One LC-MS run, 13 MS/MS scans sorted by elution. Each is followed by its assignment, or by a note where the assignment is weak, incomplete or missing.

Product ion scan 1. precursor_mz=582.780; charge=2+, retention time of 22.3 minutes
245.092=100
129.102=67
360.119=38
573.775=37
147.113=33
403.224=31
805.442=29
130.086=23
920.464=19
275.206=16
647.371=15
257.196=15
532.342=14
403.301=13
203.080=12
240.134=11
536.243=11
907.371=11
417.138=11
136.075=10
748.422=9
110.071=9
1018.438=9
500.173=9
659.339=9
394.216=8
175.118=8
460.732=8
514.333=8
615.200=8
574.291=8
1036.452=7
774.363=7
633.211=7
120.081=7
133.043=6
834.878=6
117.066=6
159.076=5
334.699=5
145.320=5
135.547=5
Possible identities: {"FN[Ammonia-loss]DGTDEKKK": "75%"}
Peak identities: 245.092 is b2, 129.102 is y1-H2O, 360.119 is b3, 573.775 is precursor-H2O 2+, 147.113 is y1, 403.224 is y7 2+, 805.442 is y7, 130.086 is y1-NH3, 920.464 is y8, 275.206 is y2, 647.371 is y5, 257.196 is y2-H2O, 532.342 is y4, 403.301 is y3, 417.138 is b4, 748.422 is y6, 1018.438 is b9, 500.173 is b5-H2O, 394.216 is y7-H2O 2+, 460.732 is y8 2+, 514.333 is y4-H2O, 615.200 is b6-H2O, 633.211 is b6, 120.081 is immonium F, 159.076 is int. GT

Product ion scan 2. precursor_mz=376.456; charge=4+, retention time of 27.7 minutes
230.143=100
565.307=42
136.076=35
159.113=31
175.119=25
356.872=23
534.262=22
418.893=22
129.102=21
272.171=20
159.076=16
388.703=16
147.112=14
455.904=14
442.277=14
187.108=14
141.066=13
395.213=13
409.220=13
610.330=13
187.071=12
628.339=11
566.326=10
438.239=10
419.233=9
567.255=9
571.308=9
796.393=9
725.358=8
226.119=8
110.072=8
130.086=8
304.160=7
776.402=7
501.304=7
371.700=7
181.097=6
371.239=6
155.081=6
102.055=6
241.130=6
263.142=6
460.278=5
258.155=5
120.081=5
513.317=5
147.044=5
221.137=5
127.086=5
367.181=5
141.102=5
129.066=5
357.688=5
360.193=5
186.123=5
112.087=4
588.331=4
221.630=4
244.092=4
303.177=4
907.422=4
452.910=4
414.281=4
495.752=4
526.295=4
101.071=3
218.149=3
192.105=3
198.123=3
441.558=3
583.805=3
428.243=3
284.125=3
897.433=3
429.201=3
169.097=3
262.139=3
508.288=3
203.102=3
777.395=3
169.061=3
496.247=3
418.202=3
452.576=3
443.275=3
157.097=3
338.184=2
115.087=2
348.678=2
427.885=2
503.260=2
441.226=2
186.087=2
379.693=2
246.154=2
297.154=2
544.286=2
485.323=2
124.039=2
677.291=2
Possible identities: {"TRLAADVGK[Carbamidomethyl]GSSQR": "75%"}
Peak identities: 175.119 is y1, 534.262 is y5, 388.703 is y7 2+, 442.277 is b4, 610.330 is b6-H2O, 628.339 is b6, 438.239 is y8 2+, 776.402 is y7, 371.239 is b3, 241.130 is b2-NH3, 258.155 is b2, 513.317 is b5, 360.193 is y6 2+, 186.123 is b3 2+, 112.087 is immonium R-NH3, 303.177 is y2, 414.281 is a4, 495.752 is y9 2+, 101.071 is immonium Q, 379.693 is y7-H2O 2+, 485.323 is a5

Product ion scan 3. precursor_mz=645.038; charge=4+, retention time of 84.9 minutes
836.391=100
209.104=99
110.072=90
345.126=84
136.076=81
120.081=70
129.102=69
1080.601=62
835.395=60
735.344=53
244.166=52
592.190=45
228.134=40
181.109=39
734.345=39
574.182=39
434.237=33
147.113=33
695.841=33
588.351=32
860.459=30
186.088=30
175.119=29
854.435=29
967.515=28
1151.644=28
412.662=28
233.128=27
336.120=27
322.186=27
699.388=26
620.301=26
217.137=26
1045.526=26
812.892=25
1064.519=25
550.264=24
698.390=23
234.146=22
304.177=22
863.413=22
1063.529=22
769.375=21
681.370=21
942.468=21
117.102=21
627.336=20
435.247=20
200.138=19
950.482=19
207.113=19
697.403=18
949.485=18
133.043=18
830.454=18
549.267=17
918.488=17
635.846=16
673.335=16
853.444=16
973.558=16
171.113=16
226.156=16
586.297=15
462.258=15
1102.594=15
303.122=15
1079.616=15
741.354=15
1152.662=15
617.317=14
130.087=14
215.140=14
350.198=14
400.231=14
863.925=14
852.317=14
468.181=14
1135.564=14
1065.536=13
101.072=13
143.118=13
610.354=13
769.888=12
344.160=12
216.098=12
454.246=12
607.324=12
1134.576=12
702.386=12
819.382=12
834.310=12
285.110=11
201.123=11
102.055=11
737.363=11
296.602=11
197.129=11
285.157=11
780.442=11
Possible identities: {"[Formyl]-HHC[Carbamidomethyl]EPYTSFC[Carbamidomethyl]QEIYSHTKPK": "85%"}
PTMs: formylation on the N-terminus, carbamidomethylation on C3 and carbamidomethylation on C10; Bonds covered: 13 of 19; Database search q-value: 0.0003; Stretches of unproven order: H1-H2, C3-E4, C10-Q11, S15-K18
Peak identities: 110.072 is immonium H, 345.126 is b5 2+, 136.076 is immonium Y, 120.081 is immonium F, 129.102 is y1-H2O, 244.166 is y2, 592.190 is b4, 574.182 is b4-H2O, 147.113 is y1, 695.841 is y11 2+, 860.459 is y7, 336.120 is b5-H2O 2+, 812.892 is y13 2+, 863.413 is y14 2+, 769.375 is y12 2+, 697.403 is y6, 133.043 is immonium C(cam), 973.558 is y8, 226.156 is y2-H2O, 1102.594 is y9, 303.122 is b2, 130.087 is y1-NH3, 852.317 is b6, 468.181 is b7-H2O 2+, 101.072 is immonium Q, 607.324 is y10-NH3 2+, 834.310 is b6-H2O, 285.110 is b2-H2O, 102.055 is immonium E, 296.602 is b4 2+

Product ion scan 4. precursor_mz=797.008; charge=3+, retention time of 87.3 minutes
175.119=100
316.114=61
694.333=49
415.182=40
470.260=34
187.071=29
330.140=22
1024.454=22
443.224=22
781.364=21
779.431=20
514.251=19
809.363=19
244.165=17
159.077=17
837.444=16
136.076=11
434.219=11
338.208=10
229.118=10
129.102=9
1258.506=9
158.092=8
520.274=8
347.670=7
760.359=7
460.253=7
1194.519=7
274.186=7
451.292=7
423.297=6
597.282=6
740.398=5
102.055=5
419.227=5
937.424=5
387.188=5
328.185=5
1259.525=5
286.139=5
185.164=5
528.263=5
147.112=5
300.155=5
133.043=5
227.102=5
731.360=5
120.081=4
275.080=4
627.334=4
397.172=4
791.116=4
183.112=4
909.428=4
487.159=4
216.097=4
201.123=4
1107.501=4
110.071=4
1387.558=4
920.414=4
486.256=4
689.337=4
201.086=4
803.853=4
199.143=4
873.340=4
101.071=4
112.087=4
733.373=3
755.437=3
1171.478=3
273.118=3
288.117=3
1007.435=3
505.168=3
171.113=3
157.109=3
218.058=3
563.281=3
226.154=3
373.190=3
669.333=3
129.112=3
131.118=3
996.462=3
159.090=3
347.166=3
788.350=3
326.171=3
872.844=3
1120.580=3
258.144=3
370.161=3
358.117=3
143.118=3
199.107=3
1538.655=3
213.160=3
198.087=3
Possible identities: {"DAEVVLC[Carbamidomethyl]GGTESM[Oxidation]SQS[Formyl]PYC[Carbamidomethyl]VR": "55%", "DAEVVLC[Carbamidomethyl]GGTESM[Oxidation]S[Formyl]QSPYC[Carbamidomethyl]VR": "30%"}
Localization is not certain.
Peak identities for the first candidate: 175.119 is y1, 316.114 is b3, 694.333 is y5, 415.182 is b4, 187.071 is b2, 1024.454 is y8, 514.251 is b5, 809.363 is y6, 159.077 is a2, 136.076 is immonium Y, 434.219 is y3, 229.118 is int. EV, 1258.506 is y10, 158.092 is y1-NH3, 347.670 is y5 2+, 1194.519 is y10-CH4SO, 274.186 is y2, 597.282 is y4, 102.055 is immonium E, 937.424 is y7, 387.188 is a4, 328.185 is int. EVV, 185.164 is int. VL-CO, 300.155 is int. AEV, 133.043 is immonium C(cam), 275.080 is int. C[Carbamidomethyl]GG, 627.334 is b6, 397.172 is b4-H2O, 216.097 is int. SQ, 201.123 is int. EV-CO, 1387.558 is y11, 486.256 is a5, 201.086 is int. AE, 199.143 is int. VV, 873.340 is y15-H2O 2+ isotope, 101.071 is immonium Q, 112.087 is immonium R-NH3, 1171.478 is y9, 288.117 is a3, 157.109 is y1-H2O, 218.058 is int. C[Carbamidomethyl]G, 373.190 is int. VLC[Carbamidomethyl], 129.112 is immonium R, 872.844 is y15-H2O 2+, 1538.655 is y14-CH4SO, 213.160 is int. VL, 198.087 is int. SQ-H2O

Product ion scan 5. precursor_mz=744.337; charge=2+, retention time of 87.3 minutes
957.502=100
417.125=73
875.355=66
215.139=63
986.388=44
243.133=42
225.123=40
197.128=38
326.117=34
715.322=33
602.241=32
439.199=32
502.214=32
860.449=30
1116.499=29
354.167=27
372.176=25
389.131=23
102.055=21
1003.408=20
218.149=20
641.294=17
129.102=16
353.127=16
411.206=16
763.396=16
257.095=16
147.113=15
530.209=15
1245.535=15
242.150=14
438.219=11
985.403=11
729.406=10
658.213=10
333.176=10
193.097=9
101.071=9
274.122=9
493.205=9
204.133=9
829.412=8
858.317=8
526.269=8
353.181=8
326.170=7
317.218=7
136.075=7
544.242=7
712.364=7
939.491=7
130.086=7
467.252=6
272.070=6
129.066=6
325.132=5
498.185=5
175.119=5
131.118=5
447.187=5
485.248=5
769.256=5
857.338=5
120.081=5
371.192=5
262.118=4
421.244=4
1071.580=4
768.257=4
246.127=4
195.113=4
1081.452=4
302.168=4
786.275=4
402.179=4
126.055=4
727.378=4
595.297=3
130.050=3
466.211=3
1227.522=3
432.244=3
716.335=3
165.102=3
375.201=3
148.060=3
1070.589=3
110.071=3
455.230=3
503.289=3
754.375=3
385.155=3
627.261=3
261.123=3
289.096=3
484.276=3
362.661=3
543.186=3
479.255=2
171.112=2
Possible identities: no peptide assigned

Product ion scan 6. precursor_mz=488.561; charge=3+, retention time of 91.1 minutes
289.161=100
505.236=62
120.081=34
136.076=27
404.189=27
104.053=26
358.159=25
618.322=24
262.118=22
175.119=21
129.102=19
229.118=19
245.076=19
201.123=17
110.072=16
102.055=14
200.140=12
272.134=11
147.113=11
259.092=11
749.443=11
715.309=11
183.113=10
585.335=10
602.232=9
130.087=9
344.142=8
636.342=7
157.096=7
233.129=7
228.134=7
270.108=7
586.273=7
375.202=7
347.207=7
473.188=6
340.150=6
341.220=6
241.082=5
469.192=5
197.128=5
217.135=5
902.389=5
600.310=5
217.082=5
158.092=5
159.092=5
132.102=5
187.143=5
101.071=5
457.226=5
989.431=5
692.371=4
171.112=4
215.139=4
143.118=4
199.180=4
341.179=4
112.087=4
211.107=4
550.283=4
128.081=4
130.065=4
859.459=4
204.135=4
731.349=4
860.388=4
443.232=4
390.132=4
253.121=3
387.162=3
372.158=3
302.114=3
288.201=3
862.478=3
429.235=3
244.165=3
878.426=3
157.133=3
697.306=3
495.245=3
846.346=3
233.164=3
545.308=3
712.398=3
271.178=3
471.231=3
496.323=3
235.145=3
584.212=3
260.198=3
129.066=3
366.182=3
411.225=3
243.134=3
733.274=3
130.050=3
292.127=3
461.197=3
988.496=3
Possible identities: {"IDEVEEMLTN[Deamidated]NR": "99%"}
PTMs: deamidation on N10; Bonds covered: 10 of 11; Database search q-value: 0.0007; Stretches of unproven order: I1-D2
Peak identities: 289.161 is y2, 505.236 is y4, 404.189 is y3, 104.053 is immonium M, 358.159 is b3, 618.322 is y5, 175.119 is y1, 229.118 is b2, 245.076 is int. DE, 201.123 is a2, 102.055 is immonium E, 272.134 is y2-NH3, 259.092 is int. EE, 715.309 is b6, 344.142 is int. DEV, 586.273 is b5, 473.188 is int. DEVE, 340.150 is b3-H2O, 241.082 is int. EE-H2O, 197.128 is int. LT-H2O, 600.310 is y5-H2O, 217.082 is int. TN[Deamidated], 158.092 is y1-NH3, 187.143 is int. LT-CO, 457.226 is b4, 989.431 is y8-H2O, 215.139 is int. LT, 112.087 is immonium R-NH3, 211.107 is b2-H2O, 731.349 is y6-H2O, 860.388 is y7-H2O, 390.132 is int. EEM, 253.121 is y4 2+, 387.162 is y3-NH3, 429.235 is a4, 697.306 is b6-H2O, 846.346 is b7, 366.182 is y6-H2O 2+

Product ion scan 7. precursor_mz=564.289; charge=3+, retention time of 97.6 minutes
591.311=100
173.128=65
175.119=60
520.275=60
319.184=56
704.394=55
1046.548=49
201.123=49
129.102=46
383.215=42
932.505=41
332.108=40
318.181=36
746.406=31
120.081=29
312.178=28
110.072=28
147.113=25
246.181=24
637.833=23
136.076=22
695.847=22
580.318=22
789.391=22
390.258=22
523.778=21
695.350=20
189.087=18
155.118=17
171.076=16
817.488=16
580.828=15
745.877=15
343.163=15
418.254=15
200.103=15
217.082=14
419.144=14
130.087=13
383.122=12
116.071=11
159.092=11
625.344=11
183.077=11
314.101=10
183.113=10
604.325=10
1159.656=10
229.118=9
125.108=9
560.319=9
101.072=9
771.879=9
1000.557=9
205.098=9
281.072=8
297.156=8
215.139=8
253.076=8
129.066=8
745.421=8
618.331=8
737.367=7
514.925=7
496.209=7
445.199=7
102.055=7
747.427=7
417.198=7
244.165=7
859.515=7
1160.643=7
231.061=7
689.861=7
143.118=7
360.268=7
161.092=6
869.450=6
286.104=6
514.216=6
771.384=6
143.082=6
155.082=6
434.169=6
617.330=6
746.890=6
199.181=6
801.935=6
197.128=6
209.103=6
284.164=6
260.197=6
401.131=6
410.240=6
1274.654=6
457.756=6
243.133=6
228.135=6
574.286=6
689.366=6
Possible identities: {"LSTDDLNS[Formyl]LIAHAHR": "90%"}
PTMs: formylation on S8; Bonds covered: 14 of 14; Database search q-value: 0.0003; Stretches of unproven order: none
Peak identities: 591.311 is y5, 173.128 is a2, 175.119 is y1, 520.275 is y4, 704.394 is y6, 1046.548 is y9, 201.123 is b2, 383.215 is y3, 932.505 is y8, 332.108 is int. TDD, 312.178 is y2, 110.072 is immonium H, 637.833 is y11 2+, 695.847 is y12 2+ isotope, 580.318 is y10 2+, 789.391 is y14 2+, 523.778 is y9 2+, 695.350 is y12 2+, 189.087 is int. ST, 171.076 is int. ST-H2O, 817.488 is y7, 745.877 is y13 2+, 343.163 is int. DLN, 217.082 is int. TD, 419.144 is int. STDD, 314.101 is int. TDD-H2O, 183.113 is b2-H2O, 229.118 is int. DL, 417.198 is b4, 231.061 is int. DD, 161.092 is int. ST-CO, 514.216 is b5-H2O, 209.103 is int. AH, 284.164 is b3-H2O, 1274.654 is y11, 457.756 is y8-H2O 2+, 228.135 is int. LN, 574.286 is y5-NH3

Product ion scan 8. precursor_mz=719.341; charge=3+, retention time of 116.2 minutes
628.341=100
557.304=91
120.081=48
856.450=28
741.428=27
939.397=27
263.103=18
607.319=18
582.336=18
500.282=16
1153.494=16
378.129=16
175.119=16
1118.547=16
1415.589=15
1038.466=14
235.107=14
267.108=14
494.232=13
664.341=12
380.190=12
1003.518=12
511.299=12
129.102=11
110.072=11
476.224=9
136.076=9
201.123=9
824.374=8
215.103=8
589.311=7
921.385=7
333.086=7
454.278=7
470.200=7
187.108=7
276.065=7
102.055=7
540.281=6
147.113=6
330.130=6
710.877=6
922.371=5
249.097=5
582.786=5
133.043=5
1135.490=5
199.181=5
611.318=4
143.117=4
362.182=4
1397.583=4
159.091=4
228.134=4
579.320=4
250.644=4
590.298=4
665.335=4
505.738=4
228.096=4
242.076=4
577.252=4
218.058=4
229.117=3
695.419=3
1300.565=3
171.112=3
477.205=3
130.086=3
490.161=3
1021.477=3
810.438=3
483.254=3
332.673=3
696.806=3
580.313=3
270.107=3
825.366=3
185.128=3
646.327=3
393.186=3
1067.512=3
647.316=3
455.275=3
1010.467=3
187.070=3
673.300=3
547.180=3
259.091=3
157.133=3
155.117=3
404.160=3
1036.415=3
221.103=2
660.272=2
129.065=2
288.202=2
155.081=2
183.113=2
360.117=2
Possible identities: {"EHINLGC[Carbamidomethyl]DVDFDIAGPS[Formyl]IR": "85%"}
PTMs: carbamidomethylation on C7 and formylation on S17; Bonds covered: 16 of 18; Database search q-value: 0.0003; Stretches of unproven order: E1-H2, P16-S17
Peak identities: 628.341 is y6, 557.304 is y5, 120.081 is immonium F, 856.450 is y8, 741.428 is y7, 939.397 is b8, 263.103 is int. DF, 607.319 is b5, 500.282 is y4, 1153.494 is b10, 378.129 is int. DFD, 175.119 is y1, 1118.547 is y10, 1415.589 is b12, 1038.466 is b9, 235.107 is int. DF-CO, 267.108 is b2, 494.232 is b4, 664.341 is b6, 380.190 is b3, 1003.518 is y9, 110.072 is immonium H, 476.224 is b4-H2O, 201.123 is int. DI-CO, 824.374 is b7, 215.103 is int. DV, 589.311 is b5-H2O, 921.385 is b8-H2O, 333.086 is int. GC[Carbamidomethyl]D, 470.200 is b8 2+, 187.108 is int. DV-CO, 276.065 is int. C[Carbamidomethyl]D, 102.055 is a1, 540.281 is y5-NH3, 330.130 is int. DVD, 922.371 is b8-NH3, 249.097 is b2-H2O, 133.043 is immonium C(cam), 1135.490 is b10-H2O, 611.318 is y6-NH3, 143.117 is int. LG-CO, 362.182 is b3-H2O, 1397.583 is b12-H2O, 228.134 is int. IN, 579.320 is a5, 250.644 is y4 2+, 590.298 is b5-NH3, 577.252 is b10 2+, 218.058 is int. GC[Carbamidomethyl], 229.117 is int. DI, 1300.565 is b11, 171.112 is int. LG, 477.205 is b4-NH3, 490.161 is int. C[Carbamidomethyl]DVD, 483.254 is y4-NH3, 332.673 is b6 2+, 270.107 is int. GPS[Formyl], 185.128 is int. IA, 646.327 is b6-H2O, 647.316 is b6-NH3, 1010.467 is a9, 157.133 is int. IA-CO, 129.065 is int. AG, 288.202 is y2, 155.081 is int. GP

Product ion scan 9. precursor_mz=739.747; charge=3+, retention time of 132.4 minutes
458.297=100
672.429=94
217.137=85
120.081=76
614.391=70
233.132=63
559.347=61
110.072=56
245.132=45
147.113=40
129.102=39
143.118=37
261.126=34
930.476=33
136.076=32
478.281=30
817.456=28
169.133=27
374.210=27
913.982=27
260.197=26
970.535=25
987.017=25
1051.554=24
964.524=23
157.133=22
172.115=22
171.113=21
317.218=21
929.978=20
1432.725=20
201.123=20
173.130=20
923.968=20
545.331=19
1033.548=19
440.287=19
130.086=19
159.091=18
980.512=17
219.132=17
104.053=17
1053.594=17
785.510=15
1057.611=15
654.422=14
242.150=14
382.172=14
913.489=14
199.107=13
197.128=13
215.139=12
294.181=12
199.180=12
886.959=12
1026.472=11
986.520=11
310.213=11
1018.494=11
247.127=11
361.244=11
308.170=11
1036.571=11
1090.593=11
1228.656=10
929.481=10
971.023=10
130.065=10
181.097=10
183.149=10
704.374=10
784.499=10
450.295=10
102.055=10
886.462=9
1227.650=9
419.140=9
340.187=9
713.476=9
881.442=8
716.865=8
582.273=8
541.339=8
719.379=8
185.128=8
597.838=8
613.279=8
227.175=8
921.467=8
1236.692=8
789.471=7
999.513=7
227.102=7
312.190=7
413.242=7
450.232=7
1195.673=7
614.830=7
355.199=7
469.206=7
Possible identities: {"GIAVHPELFSID[Dehydrated]NGLLTPTLK": "85%"}
PTMs: dehydration on D12; Bonds covered: 15 of 20; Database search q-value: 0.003; Stretches of unproven order: G1-I2, V4-H5, P6-E7, D12-G14
Peak identities: 458.297 is y4, 672.429 is y6, 120.081 is immonium F, 559.347 is y5, 110.072 is immonium H, 147.113 is y1, 129.102 is y1-H2O, 143.118 is a2, 478.281 is b5, 817.456 is b8, 260.197 is y2, 1051.554 is b10, 964.524 is b9, 157.133 is int. IA-CO, 171.113 is b2, 1432.725 is b14, 201.123 is int. SI, 173.130 is int. SI-CO, 1033.548 is b10-H2O, 440.287 is y4-H2O, 130.086 is y1-NH3, 1053.594 is y10, 785.510 is y7, 654.422 is y6-H2O, 242.150 is b3, 382.172 is int. ID[Dehydrated]NG, 199.107 is int. TP, 197.128 is int. LT-H2O, 215.139 is int. LT, 294.181 is int. LTP-H2O, 199.180 is int. LL-CO, 361.244 is y3, 308.170 is int. AVH, 1036.571 is y10-NH3, 181.097 is int. TP-H2O, 704.374 is b7, 102.055 is immonium E, 340.187 is int. PEL, 716.865 is b14 2+, 541.339 is y5-H2O, 185.128 is int. IA, 227.175 is int. LL, 1236.692 is y12-NH3, 227.102 is int. PE, 312.190 is int. LTP, 413.242 is int. LTPT

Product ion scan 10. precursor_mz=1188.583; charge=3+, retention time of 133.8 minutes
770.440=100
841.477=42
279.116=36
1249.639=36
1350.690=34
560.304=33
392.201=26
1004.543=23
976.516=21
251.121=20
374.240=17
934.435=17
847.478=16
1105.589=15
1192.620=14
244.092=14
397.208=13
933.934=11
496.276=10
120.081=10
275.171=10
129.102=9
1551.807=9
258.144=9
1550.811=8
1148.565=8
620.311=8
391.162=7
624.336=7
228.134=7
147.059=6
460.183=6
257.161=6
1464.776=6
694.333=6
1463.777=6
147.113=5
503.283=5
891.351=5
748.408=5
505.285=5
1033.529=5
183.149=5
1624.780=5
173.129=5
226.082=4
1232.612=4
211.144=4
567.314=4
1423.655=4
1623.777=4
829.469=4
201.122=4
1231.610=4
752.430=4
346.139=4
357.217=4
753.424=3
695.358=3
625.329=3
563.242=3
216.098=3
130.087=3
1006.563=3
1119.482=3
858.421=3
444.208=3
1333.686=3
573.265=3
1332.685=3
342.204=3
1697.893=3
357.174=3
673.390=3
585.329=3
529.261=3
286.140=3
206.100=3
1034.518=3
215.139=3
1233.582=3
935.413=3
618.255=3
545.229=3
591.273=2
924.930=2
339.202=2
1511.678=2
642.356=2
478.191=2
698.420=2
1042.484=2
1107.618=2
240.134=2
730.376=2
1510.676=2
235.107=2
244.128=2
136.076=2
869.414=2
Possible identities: {"MFILDKVEGDTC[Propionamide]SLNEFSITGSTYAPIGEVQK": "75%"}
Peak identities: 770.440 is y7, 841.477 is y8, 279.116 is b2, 1249.639 is y12, 1350.690 is y13, 560.304 is y5, 392.201 is b3, 1004.543 is y9, 976.516 is b8, 251.121 is a2, 374.240 is y3, 934.435 is b16 2+ isotope, 847.478 is b7, 1105.589 is y10, 1192.620 is y11, 244.092 is int. NE, 397.208 is int. PIGE, 933.934 is b16 2+, 496.276 is int. PIGEV, 120.081 is immonium F, 275.171 is y2, 129.102 is y1-H2O, 1551.807 is y15 isotope, 258.144 is y2-NH3, 1550.811 is y15, 1148.565 is b10, 620.311 is b5, 391.162 is int. NEF, 624.336 is int. PIGEVQ, 228.134 is int. LN, 257.161 is y2-H2O, 1464.776 is y14 isotope, 1463.777 is y14, 147.113 is y1, 503.283 is y4, 748.408 is b6, 505.285 is b4, 1033.529 is b9, 183.149 is int. PI-CO, 1624.780 is b14 isotope, 173.129 is int. SL-CO, 226.082 is int. NE-H2O, 1232.612 is y12-NH3, 211.144 is int. PI, 1423.655 is b12, 1623.777 is b14, 829.469 is b7-H2O, 201.122 is int. SL, 1231.610 is b11-H2O, 752.430 is y7-H2O, 357.217 is y3-NH3, 625.329 is y12 2+, 216.098 is int. NE-CO, 130.087 is y1-NH3, 444.208 is int. SLNE, 1333.686 is y13-H2O isotope, 1332.685 is y13-H2O, 342.204 is int. ILD, 357.174 is int. LNE, 673.390 is y6, 286.140 is int. VEG, 215.139 is int. IT, 924.930 is b16-H2O 2+, 339.202 is int. APIG, 478.191 is int. NEFS, 235.107 is int. FS, 244.128 is int. DK, 136.076 is immonium Y, 869.414 is b15 2+

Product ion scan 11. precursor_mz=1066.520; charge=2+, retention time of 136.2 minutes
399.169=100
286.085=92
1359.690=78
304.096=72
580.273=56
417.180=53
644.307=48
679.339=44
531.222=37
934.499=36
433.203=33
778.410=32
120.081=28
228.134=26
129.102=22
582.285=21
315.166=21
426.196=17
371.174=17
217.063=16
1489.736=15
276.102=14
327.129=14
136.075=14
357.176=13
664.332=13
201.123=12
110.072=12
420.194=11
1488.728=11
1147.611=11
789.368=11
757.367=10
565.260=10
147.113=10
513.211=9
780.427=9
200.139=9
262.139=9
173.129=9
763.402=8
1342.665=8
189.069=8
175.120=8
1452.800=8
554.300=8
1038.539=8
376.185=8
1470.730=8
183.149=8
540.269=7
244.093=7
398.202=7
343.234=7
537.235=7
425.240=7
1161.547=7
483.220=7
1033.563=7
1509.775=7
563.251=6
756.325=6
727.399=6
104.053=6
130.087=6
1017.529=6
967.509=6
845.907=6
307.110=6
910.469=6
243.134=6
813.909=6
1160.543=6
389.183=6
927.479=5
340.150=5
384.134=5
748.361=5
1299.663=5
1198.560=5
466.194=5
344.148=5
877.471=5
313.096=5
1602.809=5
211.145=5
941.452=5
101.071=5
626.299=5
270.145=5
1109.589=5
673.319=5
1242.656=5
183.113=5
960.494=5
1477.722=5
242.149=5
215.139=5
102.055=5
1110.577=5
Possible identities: {"[Formyl]-GMSLNLEPDNVGVVVFGNDK": "90%"}
PTMs: formylation on the N-terminus; Bonds covered: 17 of 19; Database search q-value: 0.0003; Stretches of unproven order: G1-M2, P8-D9
Peak identities: 399.169 is b4-H2O, 286.085 is b3-H2O, 1359.690 is y13, 304.096 is b3, 580.273 is y5, 417.180 is b4, 644.307 is b6, 679.339 is y6, 531.222 is b5, 934.499 is y9, 433.203 is y4, 778.410 is y7, 120.081 is immonium F, 228.134 is int. LN, 129.102 is y1-H2O, 582.285 is int. PDNVGV, 315.166 is int. SLN, 426.196 is int. PDNV, 217.063 is b2, 1489.736 is y14 isotope, 276.102 is a3, 327.129 is int. PDN, 357.176 is int. NLE, 201.123 is int. SL, 1488.728 is y14, 1147.611 is y11, 147.113 is y1, 513.211 is b5-H2O, 200.139 is int. LN-CO, 262.139 is y2, 173.129 is int. SL-CO, 1342.665 is y13-NH3, 189.069 is a2, 376.185 is y3, 1470.730 is y14-H2O, 483.220 is int. PDNVG, 1033.563 is y10, 563.251 is y5-NH3, 756.325 is b7-NH3, 104.053 is immonium M, 130.087 is y1-NH3, 243.134 is int. LE, 389.183 is a4, 877.471 is y8, 626.299 is b6-H2O, 183.113 is int. SL-H2O, 215.139 is int. LE-CO, 102.055 is immonium E

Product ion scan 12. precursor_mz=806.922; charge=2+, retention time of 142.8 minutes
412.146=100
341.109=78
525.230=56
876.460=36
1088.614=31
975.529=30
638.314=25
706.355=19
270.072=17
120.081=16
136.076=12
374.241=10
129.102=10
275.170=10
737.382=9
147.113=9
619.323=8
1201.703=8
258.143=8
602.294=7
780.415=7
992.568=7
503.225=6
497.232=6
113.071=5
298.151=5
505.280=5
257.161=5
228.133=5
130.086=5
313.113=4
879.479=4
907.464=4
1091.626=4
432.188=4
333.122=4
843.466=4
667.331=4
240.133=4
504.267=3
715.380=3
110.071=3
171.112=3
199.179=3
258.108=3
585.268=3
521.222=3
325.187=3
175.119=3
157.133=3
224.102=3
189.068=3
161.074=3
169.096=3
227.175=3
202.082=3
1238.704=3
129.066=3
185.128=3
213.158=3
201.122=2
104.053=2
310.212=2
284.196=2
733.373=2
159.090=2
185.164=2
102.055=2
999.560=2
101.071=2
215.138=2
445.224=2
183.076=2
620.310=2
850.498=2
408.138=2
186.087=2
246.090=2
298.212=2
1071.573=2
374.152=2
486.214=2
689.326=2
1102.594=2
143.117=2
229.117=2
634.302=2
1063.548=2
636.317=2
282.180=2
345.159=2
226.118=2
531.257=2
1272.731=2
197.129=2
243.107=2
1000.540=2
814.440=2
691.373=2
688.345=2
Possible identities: {"D[Dehydrated]DGAAILVAVSNMVQK": "45%", "DD[Dehydrated]GAAILVAVSNMVQK": "45%"}
Localization is not certain.
Peak identities for the first candidate: 412.146 is b5, 341.109 is b4, 525.230 is b6, 876.460 is y8, 1088.614 is y10, 975.529 is y9, 638.314 is b7, 706.355 is y6, 270.072 is b3, 374.241 is y3, 129.102 is y1-H2O, 275.170 is y2, 737.382 is b8, 147.113 is y1, 619.323 is y5, 1201.703 is y11, 258.143 is y2-NH3, 602.294 is y5-NH3, 497.232 is a6, 505.280 is y4, 257.161 is y2-H2O, 228.133 is int. VQ, 130.086 is y1-NH3, 313.113 is a4, 432.188 is int. VSNM, 333.122 is int. SNM, 171.112 is int. VA, 199.179 is int. IL-CO, 157.133 is int. AI-CO, 227.175 is int. IL, 202.082 is int. SN, 129.066 is int. GA, 185.128 is int. AI, 213.158 is int. LV, 104.053 is immonium M, 284.196 is int. LVA, 185.164 is int. LV-CO, 101.071 is immonium Q, 620.310 is b7-H2O, 246.090 is int. NM, 298.212 is int. AIL, 689.326 is y6-NH3, 143.117 is int. VA-CO, 345.159 is int. NMV, 1272.731 is y12, 688.345 is y6-H2O

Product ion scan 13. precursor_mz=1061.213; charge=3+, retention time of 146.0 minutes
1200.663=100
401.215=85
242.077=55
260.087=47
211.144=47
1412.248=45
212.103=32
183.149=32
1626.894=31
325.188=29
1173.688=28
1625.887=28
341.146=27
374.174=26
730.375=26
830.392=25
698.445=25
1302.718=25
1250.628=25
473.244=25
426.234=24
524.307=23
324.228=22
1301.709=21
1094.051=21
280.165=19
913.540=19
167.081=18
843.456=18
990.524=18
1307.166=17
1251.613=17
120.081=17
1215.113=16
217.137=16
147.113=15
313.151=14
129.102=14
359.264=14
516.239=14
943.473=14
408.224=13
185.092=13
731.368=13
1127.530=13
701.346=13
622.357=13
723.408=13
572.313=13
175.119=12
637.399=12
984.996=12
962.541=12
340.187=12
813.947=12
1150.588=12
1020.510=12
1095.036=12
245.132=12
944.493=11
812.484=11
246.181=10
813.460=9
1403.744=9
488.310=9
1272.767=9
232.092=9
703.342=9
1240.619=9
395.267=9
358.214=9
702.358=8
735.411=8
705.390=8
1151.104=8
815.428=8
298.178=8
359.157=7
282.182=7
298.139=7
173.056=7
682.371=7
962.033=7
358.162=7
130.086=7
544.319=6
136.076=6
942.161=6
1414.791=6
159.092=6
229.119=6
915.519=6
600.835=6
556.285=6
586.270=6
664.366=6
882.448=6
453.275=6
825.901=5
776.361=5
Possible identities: not identified

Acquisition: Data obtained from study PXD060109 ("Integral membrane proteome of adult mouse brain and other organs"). Origin (species): Mus musculus. Sample conditions: genotype: wild type; material: heart; extract: integral membrane fraction (carbonate-extracted); time: adult. Protein cleavage by trypsin.